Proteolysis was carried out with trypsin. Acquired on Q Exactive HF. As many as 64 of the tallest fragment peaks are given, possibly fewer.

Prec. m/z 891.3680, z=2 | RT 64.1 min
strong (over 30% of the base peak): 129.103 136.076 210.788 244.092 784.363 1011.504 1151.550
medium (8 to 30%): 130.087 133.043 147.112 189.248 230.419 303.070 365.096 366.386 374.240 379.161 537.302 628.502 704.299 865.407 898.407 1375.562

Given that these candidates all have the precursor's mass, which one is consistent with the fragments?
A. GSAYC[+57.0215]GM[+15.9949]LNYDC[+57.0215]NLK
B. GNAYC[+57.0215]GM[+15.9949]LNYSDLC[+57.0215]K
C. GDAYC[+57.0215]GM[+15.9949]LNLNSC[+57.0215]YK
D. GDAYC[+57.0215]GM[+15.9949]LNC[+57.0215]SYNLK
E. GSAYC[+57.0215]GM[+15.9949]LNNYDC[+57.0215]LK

Option D. Matching the b and y ions to the spectrum gives 3 for A, 1 for B, 6 for C, 8 for D and 2 for E.

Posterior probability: 99%
Matched peaks:
147.112: y1
374.240: y3
537.302: y4
784.363: y6
898.407: y7
1011.504: y8
1375.562: y11
244.092: b3
129.103: y1-18
130.087: y1-17
1151.550: y10-64
365.096: internal C[+57.0215]GM[+15.9949]
133.043: C(cam) immonium
136.076: Y immonium